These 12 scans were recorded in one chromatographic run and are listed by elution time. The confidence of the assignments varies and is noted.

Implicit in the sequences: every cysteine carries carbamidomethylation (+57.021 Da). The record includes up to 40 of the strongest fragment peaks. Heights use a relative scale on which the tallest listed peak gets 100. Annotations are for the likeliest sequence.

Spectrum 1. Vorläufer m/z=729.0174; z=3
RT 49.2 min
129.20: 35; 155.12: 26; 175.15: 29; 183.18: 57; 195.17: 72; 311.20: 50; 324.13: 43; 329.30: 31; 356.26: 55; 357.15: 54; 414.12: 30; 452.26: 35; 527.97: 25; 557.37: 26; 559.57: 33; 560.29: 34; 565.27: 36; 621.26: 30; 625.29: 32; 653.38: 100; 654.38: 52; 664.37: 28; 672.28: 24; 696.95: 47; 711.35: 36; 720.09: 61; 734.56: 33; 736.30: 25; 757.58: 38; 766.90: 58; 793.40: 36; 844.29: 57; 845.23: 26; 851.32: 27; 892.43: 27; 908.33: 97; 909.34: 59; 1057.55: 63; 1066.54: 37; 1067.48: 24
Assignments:
b3(2+)	129.20
y1	175.15
y5(2+)	311.20
b4	356.26
y5	621.26
b7	653.38
b7 isotope	654.38
y6	736.30
y7	851.32
y8	908.33
y8 isotope	909.34
b12	1066.54
b12 isotope	1067.48
What it could be:
1. KAGVPTVPGSDGPLGDDM[Oxidation]NANR as its M+1 isotope: 90%
Elemental formula: C89H146N28O34S; Bonds covered: 9 of 21

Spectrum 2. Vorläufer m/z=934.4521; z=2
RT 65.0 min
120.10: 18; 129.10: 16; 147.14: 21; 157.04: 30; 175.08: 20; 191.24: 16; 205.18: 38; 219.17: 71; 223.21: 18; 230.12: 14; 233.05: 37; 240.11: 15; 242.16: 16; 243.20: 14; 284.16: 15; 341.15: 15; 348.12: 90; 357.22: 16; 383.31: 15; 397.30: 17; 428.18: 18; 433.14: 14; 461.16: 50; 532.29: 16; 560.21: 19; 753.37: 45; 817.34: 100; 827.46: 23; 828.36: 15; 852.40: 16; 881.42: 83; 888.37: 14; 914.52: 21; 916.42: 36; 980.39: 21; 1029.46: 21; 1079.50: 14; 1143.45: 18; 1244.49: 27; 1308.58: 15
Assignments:
a1	120.10
y1-18	157.04
y1	175.08
b2	219.17
b3	348.12
a4	433.14
b4	461.16
a5	532.29
b5	560.21
y7	881.42
b8	888.37
y8	980.39
y11	1308.58
What it could be:
1. M[Oxidation]AELVTNLVPTM[Dioxidation]DMVR: 20%
2. M[Oxidation]AELVTNLVPTMDM[Dioxidation]VR: 15%
3. anything else: 65%
These differ only in where the modification sits.

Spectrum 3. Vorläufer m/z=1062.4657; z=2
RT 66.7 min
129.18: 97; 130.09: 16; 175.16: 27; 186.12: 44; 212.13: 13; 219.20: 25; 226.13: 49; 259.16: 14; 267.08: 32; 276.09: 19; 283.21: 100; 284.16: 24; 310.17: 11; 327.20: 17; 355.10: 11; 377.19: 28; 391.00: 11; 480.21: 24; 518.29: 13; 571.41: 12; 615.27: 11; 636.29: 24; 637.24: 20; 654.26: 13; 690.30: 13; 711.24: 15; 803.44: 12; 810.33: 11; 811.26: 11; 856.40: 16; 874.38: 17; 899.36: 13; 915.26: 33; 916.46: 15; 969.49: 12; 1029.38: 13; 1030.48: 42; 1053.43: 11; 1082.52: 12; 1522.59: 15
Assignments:
y1-18	129.18
a2	267.08
y5	636.29
y15(2+)	915.26
y8	1029.38
What it could be:
1. YMPGKPAWYMFDNCQSK as its M+1 isotope: 60%
2. anything else: 40%

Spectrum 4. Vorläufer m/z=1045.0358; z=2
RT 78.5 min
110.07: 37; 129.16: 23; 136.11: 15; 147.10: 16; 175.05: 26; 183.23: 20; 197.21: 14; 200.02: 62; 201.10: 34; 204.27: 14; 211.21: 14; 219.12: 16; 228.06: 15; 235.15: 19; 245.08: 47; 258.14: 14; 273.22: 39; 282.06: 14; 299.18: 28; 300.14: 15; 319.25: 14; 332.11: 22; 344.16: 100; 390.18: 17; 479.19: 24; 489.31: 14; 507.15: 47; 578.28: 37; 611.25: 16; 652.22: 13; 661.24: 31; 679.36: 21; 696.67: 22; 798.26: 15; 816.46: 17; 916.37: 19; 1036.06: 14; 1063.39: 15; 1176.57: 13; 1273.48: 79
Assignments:
immonium H	110.07
immonium Y	136.11
y1	175.05
a2	245.08
b2	273.22
b3	344.16
a4	479.19
b4-18	489.31
b4	507.15
b5	578.28
b6-18	661.24
b6	679.36
b7-18	798.26
b7	816.46
y9	916.37
precursor-18(2+)	1036.06
y10	1063.39
y11	1176.57
y12	1273.48
What it could be:
1. [Delta:H(2)C(2)]-VFAYATHPIFSGNAANNLR: 90%
Bonds covered: 10 of 18

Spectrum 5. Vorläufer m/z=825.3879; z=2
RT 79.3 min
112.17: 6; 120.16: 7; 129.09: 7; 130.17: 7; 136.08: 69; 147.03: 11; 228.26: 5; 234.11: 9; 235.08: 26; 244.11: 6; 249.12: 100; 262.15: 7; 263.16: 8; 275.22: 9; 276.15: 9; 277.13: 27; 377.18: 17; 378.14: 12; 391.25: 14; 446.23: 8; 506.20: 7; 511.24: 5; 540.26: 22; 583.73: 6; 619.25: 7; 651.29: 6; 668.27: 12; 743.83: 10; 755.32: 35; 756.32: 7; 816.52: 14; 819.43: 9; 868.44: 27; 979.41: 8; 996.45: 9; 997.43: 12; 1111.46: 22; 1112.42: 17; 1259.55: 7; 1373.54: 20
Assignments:
immonium F	120.16
y1-18	129.09
y1	147.03
a2	249.12
y2	276.15
b2	277.13
y3	377.18
b3	391.25
y4	540.26
y5-17	651.29
y5	668.27
y12(2+)	743.83
y6	755.32
y6 isotope	756.32
precursor-18(2+)	816.52
y7	868.44
y8-18	979.41
y8	997.43
y10	1259.55
y11	1373.54
What it could be:
1. YLNFDQ[Deamidated]LSQYTEK: 85%
2. anything else: 15%
Elemental formula: C75H108N16O26; Bonds covered: 11 of 12

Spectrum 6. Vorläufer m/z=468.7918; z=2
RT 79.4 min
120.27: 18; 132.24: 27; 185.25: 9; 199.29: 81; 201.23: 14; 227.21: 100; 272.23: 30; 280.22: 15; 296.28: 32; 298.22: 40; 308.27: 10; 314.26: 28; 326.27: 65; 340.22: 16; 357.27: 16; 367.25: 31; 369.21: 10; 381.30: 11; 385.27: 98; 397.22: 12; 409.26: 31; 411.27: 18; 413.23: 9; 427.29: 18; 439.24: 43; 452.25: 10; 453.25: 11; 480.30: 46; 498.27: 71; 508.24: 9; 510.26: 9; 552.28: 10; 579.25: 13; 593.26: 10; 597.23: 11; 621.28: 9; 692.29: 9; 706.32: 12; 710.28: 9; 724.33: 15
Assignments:
y1	132.24
a2	199.29
b2	227.21
b3-18	296.28
b3	314.26
b4-18	409.26
b4	427.29
y4	439.24
b5-18	480.30
b5	498.27
y5	510.26
b7	706.32
y7	710.28
What it could be:
1. IISLAPE[Dehydrated]VL: 75%
2. anything else: 25%

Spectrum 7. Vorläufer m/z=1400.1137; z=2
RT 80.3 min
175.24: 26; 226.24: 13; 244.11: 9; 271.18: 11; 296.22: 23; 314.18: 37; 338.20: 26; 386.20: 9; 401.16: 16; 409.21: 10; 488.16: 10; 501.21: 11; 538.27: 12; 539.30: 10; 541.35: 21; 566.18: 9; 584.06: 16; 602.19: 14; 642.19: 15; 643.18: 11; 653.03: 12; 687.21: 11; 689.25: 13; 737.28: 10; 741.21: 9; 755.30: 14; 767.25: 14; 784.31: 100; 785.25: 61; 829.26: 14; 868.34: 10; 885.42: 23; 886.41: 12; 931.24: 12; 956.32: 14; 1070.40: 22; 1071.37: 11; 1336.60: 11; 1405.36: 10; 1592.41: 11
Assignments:
y1	175.24
b4-18	271.18
y2	338.20
b5	386.20
y3	501.21
b7-18	584.06
b7	602.19
y4	687.21
b8	689.25
y5-17	767.25
y5	784.31
y5 isotope	785.25
b10-18	829.26
y6-17	868.34
y6	885.42
y6 isotope	886.41
y7	956.32
y8	1070.40
y8 isotope	1071.37
What it could be:
1. SGGSPTDSSATLFAN[Deamidated]GYDNATPWYYR: 85%
2. anything else: 15%
Elemental formula: C124H171N31O44; Bonds covered: 11 of 25; Protein match: Putative virion structural protein 19 (SPN3US_0153, G5DEP6)

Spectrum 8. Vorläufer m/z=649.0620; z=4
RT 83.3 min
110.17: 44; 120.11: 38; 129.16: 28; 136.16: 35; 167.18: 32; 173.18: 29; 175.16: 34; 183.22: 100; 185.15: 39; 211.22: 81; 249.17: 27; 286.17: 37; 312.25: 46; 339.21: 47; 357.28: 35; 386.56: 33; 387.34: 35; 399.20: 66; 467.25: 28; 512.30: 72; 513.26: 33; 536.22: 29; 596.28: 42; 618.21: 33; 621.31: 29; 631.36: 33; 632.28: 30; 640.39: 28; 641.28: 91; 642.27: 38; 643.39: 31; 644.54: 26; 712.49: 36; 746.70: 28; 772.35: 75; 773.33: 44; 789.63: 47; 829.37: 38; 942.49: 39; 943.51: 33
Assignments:
immonium H	110.17
y1	175.16
a2	183.22
b2	211.22
y2	312.25
b3	339.21
y3	399.20
b4	467.25
y4	512.30
y4 isotope	513.26
b5	596.28
y5	641.28
y5 isotope	642.27
y13(2+)	712.49
y19-18(3+) or y19-17(3+)	746.70
y6	772.35
y6 isotope	773.33
What it could be:
1. [Delta:H(2)C(2)]-LAQQELCDWHGLGTSVMEISHR: 90%
Bonds covered: 11 of 21

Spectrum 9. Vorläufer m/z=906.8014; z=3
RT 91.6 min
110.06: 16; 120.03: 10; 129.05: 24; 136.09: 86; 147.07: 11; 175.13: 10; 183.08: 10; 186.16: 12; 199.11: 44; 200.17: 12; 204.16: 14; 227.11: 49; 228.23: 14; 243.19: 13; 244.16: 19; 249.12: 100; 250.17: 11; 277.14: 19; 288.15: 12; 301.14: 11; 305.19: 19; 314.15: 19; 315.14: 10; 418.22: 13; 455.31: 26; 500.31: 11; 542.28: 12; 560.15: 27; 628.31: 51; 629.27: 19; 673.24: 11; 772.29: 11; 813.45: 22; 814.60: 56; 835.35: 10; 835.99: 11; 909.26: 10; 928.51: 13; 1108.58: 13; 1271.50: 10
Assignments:
immonium H	110.06
y1-18	129.05
immonium Y	136.09
y1	147.07
y2-18	186.16
y2	204.16
a2	249.12
b2	277.14
y3-17	288.15
y3	305.19
y4	418.22
y6	628.31
y6 isotope	629.27
y8	813.45
y22(3+)	814.60
y15(2+)	835.35
y9	928.51
What it could be:
1. YLPESMDIVHYVDNLDGKPLLTGK as its M+1 isotope: 90%
Elemental formula: C123H193N29O38S; Bonds covered: 9 of 23

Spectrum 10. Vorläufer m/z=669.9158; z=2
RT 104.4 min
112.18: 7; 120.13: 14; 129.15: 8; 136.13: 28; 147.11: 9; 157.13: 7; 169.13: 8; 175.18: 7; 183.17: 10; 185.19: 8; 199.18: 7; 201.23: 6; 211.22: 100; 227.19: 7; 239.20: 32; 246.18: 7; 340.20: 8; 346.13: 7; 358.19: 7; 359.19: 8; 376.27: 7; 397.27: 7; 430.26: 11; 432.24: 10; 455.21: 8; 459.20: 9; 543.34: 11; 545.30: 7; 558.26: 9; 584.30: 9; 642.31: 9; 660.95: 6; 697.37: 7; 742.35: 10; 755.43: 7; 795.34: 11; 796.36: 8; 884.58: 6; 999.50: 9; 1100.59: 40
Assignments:
a1	112.18
y1-18	129.15
y1	147.11
a2	211.22
b2	239.20
y2	246.18
b3	340.20
y3	359.19
y4	430.26
b4	455.21
y5	543.34
b5	584.30
y6	642.31
precursor-18(2+)	660.95
b6	697.37
y7	755.43
b7	796.36
y8	884.58
y9	999.50
y10	1100.59
What it could be:
1. [Delta:H(2)C(2)]-LVTDELVIALVK: 85%
2. anything else: 15%
Bonds covered: 10 of 11

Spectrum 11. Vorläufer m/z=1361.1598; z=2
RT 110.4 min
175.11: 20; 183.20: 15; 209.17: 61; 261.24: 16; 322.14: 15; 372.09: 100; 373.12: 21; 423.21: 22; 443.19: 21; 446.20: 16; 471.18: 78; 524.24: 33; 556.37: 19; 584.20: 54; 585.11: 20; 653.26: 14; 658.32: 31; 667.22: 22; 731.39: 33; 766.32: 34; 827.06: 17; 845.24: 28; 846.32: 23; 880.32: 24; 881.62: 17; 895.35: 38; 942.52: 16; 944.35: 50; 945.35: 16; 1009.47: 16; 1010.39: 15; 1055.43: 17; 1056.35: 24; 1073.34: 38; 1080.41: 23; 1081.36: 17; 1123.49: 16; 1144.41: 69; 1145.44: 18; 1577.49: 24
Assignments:
y1	175.11
b2	209.17
y2	322.14
b3	372.09
b3 isotope	373.12
y3	423.21
a4	443.19
b4	471.18
y4	524.24
a5	556.37
b5	584.20
b5 isotope	585.11
y5	653.26
y11-18(2+)	667.22
b6	731.39
y6	766.32
b7	845.24
y15-18(2+)	880.32
y7	895.35
b8	944.35
b8 isotope	945.35
y8	1010.39
b9-18	1055.43
b9-17	1056.35
b9	1073.34
y9	1123.49
b10	1144.41
b10 isotope	1145.44
What it could be:
1. AHYVLM[Oxidation]NVEAPQ[Deamidated]EVIDELETTFR: 85%
2. AHYVLM[Oxidation]NVEAPQEVIDELETTFR as its M+1 isotope: 5%
The extra dalton could be deamidation or an isotope peak.
Elemental formula: C120H185N29O41S; Bonds covered: 18 of 22

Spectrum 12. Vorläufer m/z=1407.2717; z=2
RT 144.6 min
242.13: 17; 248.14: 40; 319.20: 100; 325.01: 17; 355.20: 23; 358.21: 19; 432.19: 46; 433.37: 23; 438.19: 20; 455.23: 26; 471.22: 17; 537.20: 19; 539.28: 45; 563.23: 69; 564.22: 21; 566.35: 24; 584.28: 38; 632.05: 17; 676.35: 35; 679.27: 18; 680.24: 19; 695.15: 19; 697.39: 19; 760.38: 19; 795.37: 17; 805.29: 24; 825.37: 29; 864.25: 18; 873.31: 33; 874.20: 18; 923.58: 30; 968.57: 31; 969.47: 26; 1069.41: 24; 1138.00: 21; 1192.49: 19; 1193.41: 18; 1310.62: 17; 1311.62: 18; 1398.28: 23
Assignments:
y2	248.14
y3	319.20
b3	355.20
y4	432.19
a5	455.23
y5	563.23
y5 isotope	564.22
b6-18	566.35
b6	584.28
y6	676.35
b7-18	679.27
b7-17	680.24
b7	697.39
y7	805.29
b8	825.37
b17(2+)	873.31
y8	968.57
y12	1310.62
y12 isotope	1311.62
What it could be:
1. LLQGATLQQALEHVTAAVYEIMIATK as its M+1 isotope: 98%
Elemental formula: C126H210N32O38S; Bonds covered: 13 of 25

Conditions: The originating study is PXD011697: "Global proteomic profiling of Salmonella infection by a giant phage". Taxon: Salmonella phage SPN3US. Sample conditions: material: cells; medium: M9CA medium with glucose. Protein digestion was performed with trypsin. The spectra were recorded on Orbitrap Fusion Lumos. Fragment tolerance: 0.5 m/z.